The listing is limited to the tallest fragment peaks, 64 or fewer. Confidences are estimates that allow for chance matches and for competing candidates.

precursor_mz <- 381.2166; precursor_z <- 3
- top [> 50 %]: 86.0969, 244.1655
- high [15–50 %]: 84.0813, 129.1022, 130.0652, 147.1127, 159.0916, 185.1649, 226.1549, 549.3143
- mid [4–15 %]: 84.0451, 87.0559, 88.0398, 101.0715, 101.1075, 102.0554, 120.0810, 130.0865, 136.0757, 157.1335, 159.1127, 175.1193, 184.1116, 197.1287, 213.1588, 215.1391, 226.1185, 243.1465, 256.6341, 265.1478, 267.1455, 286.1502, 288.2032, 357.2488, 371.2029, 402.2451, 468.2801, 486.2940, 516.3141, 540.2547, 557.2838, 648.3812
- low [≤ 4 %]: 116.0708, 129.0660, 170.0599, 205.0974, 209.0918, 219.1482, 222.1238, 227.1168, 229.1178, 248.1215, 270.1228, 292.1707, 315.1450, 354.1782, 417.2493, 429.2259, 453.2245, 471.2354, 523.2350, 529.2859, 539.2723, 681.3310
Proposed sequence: NKQWVEIPK - 0.99
Formula: C53H84N14O14
Theoretical neutral mass: 1140.6291 Da
Share of listed intensity explained: 59%
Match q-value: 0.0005
Explained peaks:
84.05	imm. E-H2O
84.08	imm. K-NH3
86.10	imm. L/I
87.06	a1
101.07	imm. Q
101.11	imm. K
102.06	imm. E
129.10	y1-H2O
130.09	y1-NH3
147.11	y1
159.09	imm. W
226.12	b2-NH3
226.15	y2-H2O
229.12	int VE
243.15	b2
244.17	y2
315.15	int QW
354.18	b3-NH3
357.25	y3
371.20	b3
468.28	y4-H2O
486.29	y4
529.29	a4
539.27	b4-H2O
540.25	b4-NH3
557.28	b4

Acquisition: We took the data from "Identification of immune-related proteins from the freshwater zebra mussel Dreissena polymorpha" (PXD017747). Sample source (organism): Dreissena polymorpha. The digesting enzyme was trypsin. Acquisition was done on Q Exactive HF.